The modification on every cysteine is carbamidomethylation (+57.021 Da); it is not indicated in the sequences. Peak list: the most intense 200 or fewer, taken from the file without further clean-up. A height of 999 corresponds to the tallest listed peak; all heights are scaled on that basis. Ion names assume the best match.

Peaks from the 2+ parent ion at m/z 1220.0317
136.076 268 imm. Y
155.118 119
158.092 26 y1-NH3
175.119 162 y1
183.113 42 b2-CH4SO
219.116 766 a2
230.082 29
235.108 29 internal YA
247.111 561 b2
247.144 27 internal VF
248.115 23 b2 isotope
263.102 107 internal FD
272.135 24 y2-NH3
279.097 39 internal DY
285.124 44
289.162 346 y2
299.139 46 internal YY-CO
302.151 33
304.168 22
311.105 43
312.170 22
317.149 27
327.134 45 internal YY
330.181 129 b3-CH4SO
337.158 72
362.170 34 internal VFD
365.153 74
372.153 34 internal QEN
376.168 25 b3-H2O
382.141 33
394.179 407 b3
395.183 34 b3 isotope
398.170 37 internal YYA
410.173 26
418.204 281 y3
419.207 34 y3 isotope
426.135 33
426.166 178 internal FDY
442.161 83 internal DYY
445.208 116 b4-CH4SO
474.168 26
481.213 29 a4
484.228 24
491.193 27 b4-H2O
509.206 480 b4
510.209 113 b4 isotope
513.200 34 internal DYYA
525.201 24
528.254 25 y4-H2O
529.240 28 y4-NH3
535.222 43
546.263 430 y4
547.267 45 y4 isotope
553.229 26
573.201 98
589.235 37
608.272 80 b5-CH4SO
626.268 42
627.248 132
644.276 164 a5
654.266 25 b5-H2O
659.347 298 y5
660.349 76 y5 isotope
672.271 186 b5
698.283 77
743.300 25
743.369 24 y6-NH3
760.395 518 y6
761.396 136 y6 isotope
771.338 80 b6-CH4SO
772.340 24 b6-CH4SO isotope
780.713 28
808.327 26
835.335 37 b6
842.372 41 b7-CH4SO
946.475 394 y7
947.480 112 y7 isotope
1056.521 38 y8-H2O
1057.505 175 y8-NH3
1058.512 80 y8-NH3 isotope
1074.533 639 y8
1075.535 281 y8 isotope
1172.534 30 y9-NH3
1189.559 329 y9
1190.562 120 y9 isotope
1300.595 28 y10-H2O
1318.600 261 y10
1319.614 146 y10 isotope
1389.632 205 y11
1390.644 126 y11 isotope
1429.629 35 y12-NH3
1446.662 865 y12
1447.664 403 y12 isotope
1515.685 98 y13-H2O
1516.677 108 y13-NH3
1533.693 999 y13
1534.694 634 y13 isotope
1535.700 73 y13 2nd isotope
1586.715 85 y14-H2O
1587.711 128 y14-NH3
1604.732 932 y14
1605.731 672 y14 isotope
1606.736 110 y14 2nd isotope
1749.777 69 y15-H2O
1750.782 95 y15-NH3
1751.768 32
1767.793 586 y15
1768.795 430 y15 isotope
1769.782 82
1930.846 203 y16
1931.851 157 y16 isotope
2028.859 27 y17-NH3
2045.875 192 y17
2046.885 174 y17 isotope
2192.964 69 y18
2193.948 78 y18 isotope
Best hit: M[Oxidation]VFDYYASGAEDQWTLQENR
Confidence: 0.99
Elemental formula: C107H151N27O37S; Calculated mass: 2438.0485 Da; Mass error: +0.1 ppm; Explained intensity: 93%; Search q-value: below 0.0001; Protein's organism: Cajanus cajan; Order not shown by the fragments: M1-V2

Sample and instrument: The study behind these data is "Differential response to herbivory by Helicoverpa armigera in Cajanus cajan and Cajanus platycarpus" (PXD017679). The sample under study is from Cajanus cajan. Sample conditions: material: leaf. The digest was prepared with trypsin. Data acquired on Q Exactive HF.